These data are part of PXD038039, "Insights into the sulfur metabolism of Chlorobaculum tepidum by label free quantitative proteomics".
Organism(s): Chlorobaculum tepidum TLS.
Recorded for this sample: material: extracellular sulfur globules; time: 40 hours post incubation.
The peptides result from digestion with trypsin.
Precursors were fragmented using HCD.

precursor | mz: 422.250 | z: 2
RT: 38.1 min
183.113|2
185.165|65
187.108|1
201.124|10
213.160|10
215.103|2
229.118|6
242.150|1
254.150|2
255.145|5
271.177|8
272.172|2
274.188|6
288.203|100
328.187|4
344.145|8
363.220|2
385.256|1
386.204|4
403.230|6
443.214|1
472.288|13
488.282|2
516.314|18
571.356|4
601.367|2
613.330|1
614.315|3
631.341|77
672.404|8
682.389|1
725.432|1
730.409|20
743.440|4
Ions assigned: {"a2": 185.165, "VD-28 internal": 187.108, "DI-28 internal": 201.124, "b2": 213.160, "VD internal": 215.103, "DI internal": 229.118, "y2-17": 271.177, "y2": 288.203, "b3": 328.187, "DID internal": 344.145, "y3-17": 386.204, "y3": 403.230, "VDID internal": 443.214, "y4": 516.314, "y5-18": 613.330, "y5-17": 614.315, "y5": 631.341, "y6": 730.409}
Candidate sequences:
1. LVDIDLR (0.99)
PTMs: none; Theoretical neutral mass: 842.4862 Da; Cleavages seen: 5 of 6; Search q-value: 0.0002; Measured neutral mass: 842.485 Da; Residues whose order the peaks leave open: L6-R7